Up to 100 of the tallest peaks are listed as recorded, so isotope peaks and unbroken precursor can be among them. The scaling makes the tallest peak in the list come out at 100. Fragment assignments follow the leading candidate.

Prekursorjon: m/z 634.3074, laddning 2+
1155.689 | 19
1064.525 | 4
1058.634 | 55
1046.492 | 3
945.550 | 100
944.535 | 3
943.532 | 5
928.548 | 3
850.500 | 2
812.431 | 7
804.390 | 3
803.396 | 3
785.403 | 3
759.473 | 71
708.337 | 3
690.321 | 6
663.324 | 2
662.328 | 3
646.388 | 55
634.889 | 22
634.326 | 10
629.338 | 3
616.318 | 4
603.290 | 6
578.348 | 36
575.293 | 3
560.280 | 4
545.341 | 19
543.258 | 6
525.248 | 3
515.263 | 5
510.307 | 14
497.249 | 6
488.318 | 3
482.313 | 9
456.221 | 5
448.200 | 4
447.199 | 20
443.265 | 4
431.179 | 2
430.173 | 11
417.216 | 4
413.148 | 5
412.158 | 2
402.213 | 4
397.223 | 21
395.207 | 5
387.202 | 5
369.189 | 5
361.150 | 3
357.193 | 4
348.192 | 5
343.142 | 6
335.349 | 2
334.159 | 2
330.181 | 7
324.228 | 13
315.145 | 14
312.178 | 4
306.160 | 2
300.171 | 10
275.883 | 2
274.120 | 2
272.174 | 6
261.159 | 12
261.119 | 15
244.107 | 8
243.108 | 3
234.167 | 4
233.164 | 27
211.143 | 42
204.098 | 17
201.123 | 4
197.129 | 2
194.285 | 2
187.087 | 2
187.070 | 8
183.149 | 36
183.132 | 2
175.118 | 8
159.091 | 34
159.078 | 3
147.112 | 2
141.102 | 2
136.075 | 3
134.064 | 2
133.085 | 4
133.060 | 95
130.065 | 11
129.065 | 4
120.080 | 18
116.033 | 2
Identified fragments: 116.033: y1-NH3; 120.080: imm. F; 133.060: y1; 134.064: y1 isotope; 159.091: imm. W; 187.070: y2-NH3; 204.098: y2; 233.164: a2; 234.167: a2 isotope; 243.108: y3-H2O; 261.119: y3; 261.159: b2; 315.145: int WGA; 330.181: b3-H2O; 343.142: int SSW-H2O; 348.192: b3; 357.193: int LWG; 361.150: int SSW; 369.189: int WSL-H2O; 387.202: int WSL; 417.216: b4-H2O; 430.173: y4-NH3; 431.179: y4-NH3 isotope; 447.199: y4; 448.200: y4 isotope; 543.258: y5-NH3; 560.280: y5; 603.290: b5-H2O; 690.321: b6-H2O; 708.337: b6; 803.396: b7-H2O; 1046.492: b9-H2O; 1064.525: b9
Matches: {"FLSSWSLWGAN": "near certain, 99%"}
Modified residues: none; Precursor mass error: -2.4 ppm; Matched intensity: 34%; Protein match: Retinoid isomerohydrolase (RPE65, Q16518); Order not fixed by the main ion series: F1-L2, S4-S6

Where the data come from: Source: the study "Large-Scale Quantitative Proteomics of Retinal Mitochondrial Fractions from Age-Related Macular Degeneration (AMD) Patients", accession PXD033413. Sample organism: Homo sapiens. Conditions of this sample: material: retinal pigment epithelium, organelle-enriched fraction; clinical group: no AMD (Minnesota Grading System stage 1). The proteins underwent trypsin digestion. Instrument = Orbitrap Fusion Lumos.